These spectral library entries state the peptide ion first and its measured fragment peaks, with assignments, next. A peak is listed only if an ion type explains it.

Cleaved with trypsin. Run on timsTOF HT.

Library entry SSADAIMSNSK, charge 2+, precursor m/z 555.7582
* 60.04|15.8 = a1
* 228.10|100.0 = b3-18
* 234.14|19.7 = y2
* 246.11|19.1 = b3
* 258.11|23.2 = ADA internal
* 274.10|22.8 = SAD internal
* 343.13|22.3 = b4-18
* 345.14|13.4 = SADA internal
* 348.19|20.7 = y3
* 361.13|48.7 = b4
* 414.16|19.4 = b5-18
* 417.21|8.0 = y4-18
* 432.17|41.3 = b5
* 435.22|66.8 = y4
* 517.26|11.1 = a6
* 545.26|6.1 = b6
* 566.26|99.5 = y5
* 679.34|48.9 = y6
* 750.39|17.2 = y7
* 865.40|27.7 = y8
* 936.44|14.3 = y9
Confidence: secure, 99%